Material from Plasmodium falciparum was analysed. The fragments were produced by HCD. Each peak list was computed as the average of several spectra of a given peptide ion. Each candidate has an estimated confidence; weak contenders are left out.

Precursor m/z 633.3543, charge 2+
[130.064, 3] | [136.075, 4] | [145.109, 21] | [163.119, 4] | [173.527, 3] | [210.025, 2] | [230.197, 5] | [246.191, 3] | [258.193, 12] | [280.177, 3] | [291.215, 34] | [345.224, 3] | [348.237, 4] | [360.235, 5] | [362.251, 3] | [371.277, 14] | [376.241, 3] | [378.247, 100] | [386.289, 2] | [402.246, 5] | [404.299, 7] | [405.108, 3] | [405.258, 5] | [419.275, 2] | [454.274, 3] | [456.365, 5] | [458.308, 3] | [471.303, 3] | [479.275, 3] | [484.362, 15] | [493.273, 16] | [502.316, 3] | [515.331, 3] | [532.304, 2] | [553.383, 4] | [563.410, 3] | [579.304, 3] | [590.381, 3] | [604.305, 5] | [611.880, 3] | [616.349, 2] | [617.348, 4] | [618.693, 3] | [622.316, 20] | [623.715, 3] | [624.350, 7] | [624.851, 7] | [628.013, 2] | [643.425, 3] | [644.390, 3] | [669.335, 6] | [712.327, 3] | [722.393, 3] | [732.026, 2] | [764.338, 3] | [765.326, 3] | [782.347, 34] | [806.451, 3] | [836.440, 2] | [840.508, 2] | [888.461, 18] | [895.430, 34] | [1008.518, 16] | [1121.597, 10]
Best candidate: (+144.10)-LILC(+57.02)EDSK(+144.10) (confident)
PTMs: an iTRAQ 4-plex tag on the N-terminus, carbamidomethylation on C4 and an iTRAQ 4-plex tag on K8
Molecular formula: C49[13C]6H96N12[15N]2O17S
Matched intensity: 73%
Residues whose order the peaks leave open: none
Marked peaks: 291.215 [y1+], 378.247 [y2+], 493.273 [y3+], 622.316 [y4+], 782.347 [y5+], 895.430 [y6+], 1008.518 [y7+], 258.193 [b1+], 371.277 [b2+], 484.362 [b3+], 644.390 [b4+], 888.461 [b6+], 360.235 [y2-H2O+], 604.305 [y4-H2O+], 764.338 [y5-H2O+], 765.326 [y5-NH3+], 230.197 [a1+], 456.365 [a3+], 624.350 [parent-H2O++], 405.108 [C(+57.02)ED internal], 145.109 [cleaved tag], 624.851 [parent-H2O++ 13C]